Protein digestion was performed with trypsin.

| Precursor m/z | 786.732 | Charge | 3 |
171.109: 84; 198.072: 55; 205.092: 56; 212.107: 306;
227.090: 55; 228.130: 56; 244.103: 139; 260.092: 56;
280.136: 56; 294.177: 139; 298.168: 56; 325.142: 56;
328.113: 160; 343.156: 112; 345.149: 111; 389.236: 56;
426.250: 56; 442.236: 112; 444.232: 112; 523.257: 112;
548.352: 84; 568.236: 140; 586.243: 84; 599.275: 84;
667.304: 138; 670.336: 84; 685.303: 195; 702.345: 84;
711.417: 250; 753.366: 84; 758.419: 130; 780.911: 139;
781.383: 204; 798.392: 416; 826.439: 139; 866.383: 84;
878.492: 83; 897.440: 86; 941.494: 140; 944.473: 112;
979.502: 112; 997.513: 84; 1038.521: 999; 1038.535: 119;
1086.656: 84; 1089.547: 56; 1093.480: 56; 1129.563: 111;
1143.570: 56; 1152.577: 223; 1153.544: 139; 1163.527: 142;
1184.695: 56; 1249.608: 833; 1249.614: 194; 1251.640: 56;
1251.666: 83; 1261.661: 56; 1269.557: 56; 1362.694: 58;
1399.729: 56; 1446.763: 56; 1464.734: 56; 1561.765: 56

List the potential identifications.
#1 ENVQDVLPTLPNPDDYFLLR	confident, 99%

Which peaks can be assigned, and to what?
{"1038.521": "y8", "798.392": "b7", "711.417": "y5", "1152.577": "y9", "781.383": "b7-NH3", "685.303": "b6", "1249.614": "y10", "328.113": "PDD internal", "568.236": "b5-H2O", "780.911": "y13 2+", "826.439": "y6", "667.304": "b6-H2O", "343.156": "b3", "944.473": "y16 2+", "548.352": "y4", "586.243": "b5", "1362.694": "y11", "228.130": "VQ internal", "325.142": "b3-H2O", "1399.729": "b13-H2O"}

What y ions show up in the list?
y4, y5, y6, y8, y9, y10, y11, y13 and y16.

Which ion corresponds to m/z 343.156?
For m/z 343.156, the assignment is b3: the first 3 residues (ENV), charge 1+.

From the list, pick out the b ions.
b3, b5, b6 and b7.